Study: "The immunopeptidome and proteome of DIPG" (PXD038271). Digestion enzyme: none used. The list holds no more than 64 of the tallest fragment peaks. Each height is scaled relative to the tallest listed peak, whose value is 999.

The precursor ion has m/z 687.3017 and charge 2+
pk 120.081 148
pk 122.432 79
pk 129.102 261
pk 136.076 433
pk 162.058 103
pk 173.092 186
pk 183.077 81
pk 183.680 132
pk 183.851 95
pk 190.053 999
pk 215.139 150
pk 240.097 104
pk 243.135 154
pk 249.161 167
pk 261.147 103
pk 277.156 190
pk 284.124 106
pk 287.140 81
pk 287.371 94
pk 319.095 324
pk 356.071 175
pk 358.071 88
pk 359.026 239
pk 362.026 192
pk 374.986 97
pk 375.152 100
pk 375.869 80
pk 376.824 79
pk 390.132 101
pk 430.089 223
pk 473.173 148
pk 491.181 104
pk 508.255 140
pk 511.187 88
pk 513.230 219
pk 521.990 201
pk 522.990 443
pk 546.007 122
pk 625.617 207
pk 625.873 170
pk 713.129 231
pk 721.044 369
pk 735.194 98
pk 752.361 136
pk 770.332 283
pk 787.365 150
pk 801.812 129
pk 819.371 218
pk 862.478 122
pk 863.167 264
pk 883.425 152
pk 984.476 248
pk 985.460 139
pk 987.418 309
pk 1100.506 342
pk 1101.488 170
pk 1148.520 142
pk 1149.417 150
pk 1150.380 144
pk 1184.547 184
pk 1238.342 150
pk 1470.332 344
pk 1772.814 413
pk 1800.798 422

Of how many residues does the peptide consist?
Its length is 11 residues.

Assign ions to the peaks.
a1 (162.058), b1 (190.053), b2 (319.095), b3 (390.132), b4-H2O (473.173), b4 (491.181), int LEQH (508.255), y4 (513.230), y6 (770.332), y7 (883.425), y10 (1184.547)

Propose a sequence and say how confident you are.
1) (+42.01)-M(+15.99)EATLEQHLED, firm

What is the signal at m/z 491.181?
You are looking at b4 at m/z 491.181, which corresponds to the first 4 residues (MEAT), charge 1+.

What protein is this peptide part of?
Ragulator complex protein LAMTOR5 (LAMTOR5, O43504), residues 1 to 11.

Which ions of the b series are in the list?
b1, b2, b3 and b4.